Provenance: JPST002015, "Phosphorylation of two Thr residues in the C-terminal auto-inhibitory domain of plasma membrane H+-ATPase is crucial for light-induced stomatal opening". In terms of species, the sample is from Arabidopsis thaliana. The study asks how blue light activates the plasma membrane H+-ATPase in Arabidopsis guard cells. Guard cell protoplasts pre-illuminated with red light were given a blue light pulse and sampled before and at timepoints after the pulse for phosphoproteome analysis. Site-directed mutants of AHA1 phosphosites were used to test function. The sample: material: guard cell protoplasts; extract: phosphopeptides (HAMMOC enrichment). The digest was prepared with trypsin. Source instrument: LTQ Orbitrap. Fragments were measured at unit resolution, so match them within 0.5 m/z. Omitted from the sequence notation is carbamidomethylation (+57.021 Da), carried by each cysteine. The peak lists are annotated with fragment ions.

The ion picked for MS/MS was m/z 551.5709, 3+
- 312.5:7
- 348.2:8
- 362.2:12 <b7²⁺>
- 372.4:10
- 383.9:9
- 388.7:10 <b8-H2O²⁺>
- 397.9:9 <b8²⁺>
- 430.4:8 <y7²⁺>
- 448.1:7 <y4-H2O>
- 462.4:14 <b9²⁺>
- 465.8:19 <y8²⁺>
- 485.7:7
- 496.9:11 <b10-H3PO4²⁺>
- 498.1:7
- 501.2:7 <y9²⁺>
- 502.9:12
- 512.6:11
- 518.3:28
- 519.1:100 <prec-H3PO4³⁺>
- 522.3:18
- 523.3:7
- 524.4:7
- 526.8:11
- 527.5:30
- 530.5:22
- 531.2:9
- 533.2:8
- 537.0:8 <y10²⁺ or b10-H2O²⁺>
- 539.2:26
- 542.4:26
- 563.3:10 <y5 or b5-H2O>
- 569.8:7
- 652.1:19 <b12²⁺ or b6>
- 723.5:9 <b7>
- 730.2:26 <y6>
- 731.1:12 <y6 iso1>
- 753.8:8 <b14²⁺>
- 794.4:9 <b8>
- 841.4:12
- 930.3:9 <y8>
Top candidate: HKDSLAAAES[Phospho]PDGM[Oxidation]K (high, 99%)
Mods: phosphorylation on S10 and oxidation on M14
Formula: C64H106N19O28PS
Mass error: -0.3 ppm
Intensity explained: 52%
Precursor neutral mass: 1651.691 Da